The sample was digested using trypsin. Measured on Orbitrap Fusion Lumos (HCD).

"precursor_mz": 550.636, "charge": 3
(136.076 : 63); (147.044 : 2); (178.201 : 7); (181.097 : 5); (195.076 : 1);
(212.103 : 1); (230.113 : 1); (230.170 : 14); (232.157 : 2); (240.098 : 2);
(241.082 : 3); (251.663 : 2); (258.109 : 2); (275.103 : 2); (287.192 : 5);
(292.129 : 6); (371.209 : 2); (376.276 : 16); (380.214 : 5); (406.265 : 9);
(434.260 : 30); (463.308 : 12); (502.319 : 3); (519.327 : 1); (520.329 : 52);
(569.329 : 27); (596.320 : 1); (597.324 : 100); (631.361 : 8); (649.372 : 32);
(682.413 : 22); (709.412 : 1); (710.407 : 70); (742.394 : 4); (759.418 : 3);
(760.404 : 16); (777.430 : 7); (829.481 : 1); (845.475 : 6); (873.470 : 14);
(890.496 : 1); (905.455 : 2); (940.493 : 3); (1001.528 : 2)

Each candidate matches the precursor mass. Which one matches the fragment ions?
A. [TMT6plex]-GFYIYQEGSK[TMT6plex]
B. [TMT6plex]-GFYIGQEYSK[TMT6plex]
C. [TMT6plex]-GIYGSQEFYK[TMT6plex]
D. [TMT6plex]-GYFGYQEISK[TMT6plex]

Choice A, [TMT6plex]-GFYIYQEGSK[TMT6plex]. Totals of matched b and y ions: 13 for A, 8 for B, 2 for C and 5 for D.

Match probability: 0.99
Assignments: imm(Y) (136.076); QE-CO internal (230.113); cleaved tag (230.170); y2²⁺ (232.157); QE-H2O internal (240.098); y3-H2O²⁺ (251.663); QE internal (258.109); b1 (287.192); YQ internal (292.129); y1 (376.276); y5-H2O²⁺ (380.214); a2 (406.265); b2 (434.260); y2 (463.308); y3-H2O (502.319); y3 (520.329); a3 (569.329); b3 (597.324); y4-H2O (631.361); y4 (649.372); a4 (682.413); b4 (710.407); y5-H2O (759.418); y5-NH3 (760.404); y5 (777.430); a5 (845.475); b5 (873.470); y6 (940.493); b6 (1001.528)